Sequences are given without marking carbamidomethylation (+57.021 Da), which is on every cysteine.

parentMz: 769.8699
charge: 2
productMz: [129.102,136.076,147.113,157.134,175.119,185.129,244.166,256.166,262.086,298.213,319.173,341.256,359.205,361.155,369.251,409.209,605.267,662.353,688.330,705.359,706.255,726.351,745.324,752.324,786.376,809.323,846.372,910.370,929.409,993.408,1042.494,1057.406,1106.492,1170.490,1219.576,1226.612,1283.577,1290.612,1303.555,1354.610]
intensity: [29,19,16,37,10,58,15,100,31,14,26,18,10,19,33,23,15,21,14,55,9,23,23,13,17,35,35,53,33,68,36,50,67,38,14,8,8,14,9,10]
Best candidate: AIAIIM(ox)TGM(ox)GNDGSR [near certain]
Calculated monoisotopic mass: 1537.7229 Da | Error: +1.5 ppm | Matched intensity: 67%
Peak labels:
a2+	157.134
y1+	175.119
b2+	185.129
b3+	256.166
int GM(ox)G	262.086
int IAI	298.213
y3+	319.173
a4+	341.256
b4+	369.251
y6+	605.267
y8-CH4SO+	745.324
y8+	809.323
y9-CH4SO+	846.372
y9+	910.370
y10-CH4SO+	993.408
y10+	1057.406
y11-CH4SO+	1106.492
y11+	1170.490
y12-CH4SO+	1219.576
y12+	1283.577
y13-CH4SO+	1290.612
y13+	1354.610

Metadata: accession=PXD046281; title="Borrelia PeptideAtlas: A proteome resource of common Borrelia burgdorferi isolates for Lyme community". The sample was prepared from Borreliella burgdorferi. Conditions of this sample: run type: fraction series; strain: B31-5A4; extract: total proteome, high pH reversed-phase fractionation; fraction: fraction 8.